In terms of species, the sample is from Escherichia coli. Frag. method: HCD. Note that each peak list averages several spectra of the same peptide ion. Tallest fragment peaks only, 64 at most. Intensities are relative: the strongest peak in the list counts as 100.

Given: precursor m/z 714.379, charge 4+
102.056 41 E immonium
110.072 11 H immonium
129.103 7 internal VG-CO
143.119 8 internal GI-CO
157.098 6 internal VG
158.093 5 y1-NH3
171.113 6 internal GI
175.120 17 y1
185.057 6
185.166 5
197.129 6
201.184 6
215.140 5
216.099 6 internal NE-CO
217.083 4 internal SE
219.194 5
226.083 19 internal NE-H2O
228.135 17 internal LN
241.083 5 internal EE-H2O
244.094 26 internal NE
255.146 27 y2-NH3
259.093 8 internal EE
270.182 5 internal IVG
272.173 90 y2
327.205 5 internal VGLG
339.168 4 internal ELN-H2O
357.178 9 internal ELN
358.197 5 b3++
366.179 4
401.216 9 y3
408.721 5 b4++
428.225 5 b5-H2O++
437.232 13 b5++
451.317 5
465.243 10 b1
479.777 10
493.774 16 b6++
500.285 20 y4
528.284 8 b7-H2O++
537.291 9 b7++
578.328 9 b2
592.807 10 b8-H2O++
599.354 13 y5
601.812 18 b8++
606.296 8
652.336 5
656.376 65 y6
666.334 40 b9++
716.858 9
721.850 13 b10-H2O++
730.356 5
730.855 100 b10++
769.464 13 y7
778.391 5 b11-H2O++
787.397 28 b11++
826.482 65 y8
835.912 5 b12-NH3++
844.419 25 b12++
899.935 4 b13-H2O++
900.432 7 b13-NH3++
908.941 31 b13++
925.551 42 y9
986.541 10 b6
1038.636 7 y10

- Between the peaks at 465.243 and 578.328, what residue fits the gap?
  Between the peaks lies a gap of 113.085, matching leucine or isoleucine (L/I), for which the residue mass is 113.084.

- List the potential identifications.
  [iTRAQ8plex]-C[Carbamidomethyl]LHTGISEEELNEIVGLGVVEPR (0.99)

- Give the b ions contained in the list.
  b1, b2, b3, b4, b5, b6, b7, b8, b9, b10, b11, b12 and b13.